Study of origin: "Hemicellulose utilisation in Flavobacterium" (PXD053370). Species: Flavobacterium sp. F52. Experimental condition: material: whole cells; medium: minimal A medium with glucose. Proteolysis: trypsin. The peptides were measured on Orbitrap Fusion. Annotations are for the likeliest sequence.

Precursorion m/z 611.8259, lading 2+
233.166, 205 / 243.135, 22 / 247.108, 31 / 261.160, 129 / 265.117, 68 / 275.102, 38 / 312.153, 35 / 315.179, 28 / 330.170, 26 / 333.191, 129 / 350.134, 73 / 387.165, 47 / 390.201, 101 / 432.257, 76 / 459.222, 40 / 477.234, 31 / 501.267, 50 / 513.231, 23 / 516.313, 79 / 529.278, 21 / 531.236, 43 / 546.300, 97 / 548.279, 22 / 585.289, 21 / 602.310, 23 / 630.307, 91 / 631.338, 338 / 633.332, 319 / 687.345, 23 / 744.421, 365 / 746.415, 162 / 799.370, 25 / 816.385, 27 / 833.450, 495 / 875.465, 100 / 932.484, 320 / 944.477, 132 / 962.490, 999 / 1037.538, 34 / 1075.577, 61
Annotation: y2 = 333.191, y3 = 432.257, y4 = 546.300, y5 = 633.332, y6 = 746.415, y7 = 833.450, y8 = 962.490, y9 = 1075.577, b2 = 261.160, b3 = 390.201, b4 = 477.234, y2-H2O = 315.179, y4-NH3 = 529.278, y8-H2O = 944.477, b4-H2O = 459.222, a2 = 233.166, internal-IE = 243.135
Matches:
1. FIESISNVWK: tentative, 50%
2. FIESLSNVWK: tentative, 50%
Mass alone cannot separate the I and L versions.
Neutral mass: 1221.637 Da
Likely also present: EYGMIDEVLR, charge 2, m/z 612.80; its peaks: b3 = 350.134, y4 = 516.313, y5 = 631.338, y6 = 744.421, y7 = 875.465, y8 = 932.484